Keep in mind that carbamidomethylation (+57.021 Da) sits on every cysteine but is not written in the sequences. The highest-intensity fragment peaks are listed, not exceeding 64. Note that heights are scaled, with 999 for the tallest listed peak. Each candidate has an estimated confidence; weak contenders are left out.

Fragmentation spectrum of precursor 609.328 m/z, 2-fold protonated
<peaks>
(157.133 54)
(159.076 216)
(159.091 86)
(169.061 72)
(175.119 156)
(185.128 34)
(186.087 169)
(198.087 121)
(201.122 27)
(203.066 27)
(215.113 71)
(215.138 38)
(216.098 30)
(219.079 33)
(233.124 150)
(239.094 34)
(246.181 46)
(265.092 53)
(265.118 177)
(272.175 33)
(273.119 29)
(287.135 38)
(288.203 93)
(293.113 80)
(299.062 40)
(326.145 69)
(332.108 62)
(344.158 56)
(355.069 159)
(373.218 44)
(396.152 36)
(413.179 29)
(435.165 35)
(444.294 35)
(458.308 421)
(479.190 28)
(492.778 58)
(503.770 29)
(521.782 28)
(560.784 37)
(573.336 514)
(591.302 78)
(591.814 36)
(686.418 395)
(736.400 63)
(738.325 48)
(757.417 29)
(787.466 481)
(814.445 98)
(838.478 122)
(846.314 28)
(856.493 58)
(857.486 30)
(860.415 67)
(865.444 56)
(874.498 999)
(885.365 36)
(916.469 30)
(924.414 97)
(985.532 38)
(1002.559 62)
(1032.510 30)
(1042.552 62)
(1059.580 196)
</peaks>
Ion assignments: 175.119 -> y1 +R, 288.203 -> y2 +L, 458.308 -> y4 +GI, 573.336 -> y5 +D, 686.418 -> y6 +I, 787.466 -> y7 +T, 874.498 -> y8 +S, 1002.559 -> y9 +Q, 1059.580 -> y10 +G, 159.076 -> b2 +GT, 216.098 -> b3 +G, 344.158 -> b4 +Q, 856.493 -> y8-H2O, 985.532 -> y9-NH3, 492.778 -> y9-H2O++, 1042.552 -> y10-NH3, 521.782 -> y10-NH3++, 198.087 -> b3-H2O, 326.145 -> b4-H2O, 413.179 -> b5-H2O, 186.087 -> internal GQ, 215.138 -> internal TI, 273.119 -> internal GQS, 287.135 -> internal TGQ
Peptide: GTGQSTIDGILR, very high, 99%
Modifications: none | Chemical formula: C50H88N16O19 | Intensity explained: 65% | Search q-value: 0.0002 | Organism: Aquifex aeolicus | Precursor neutral mass: 1216.641 Da | Residues whose order the peaks leave open: G1-T2, G9-I10

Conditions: The specimen is from Aquifex aeolicus. Experimental condition: strain: VF5; material: cells; medium: SME mineral medium with thiosulfate under H2/CO2; time: late exponential phase; extract: total protein extract (5% SDS), S-Trap digestion. Enzyme used for proteolysis: trypsin. MS/MS on Q Exactive, fragmentation by HCD.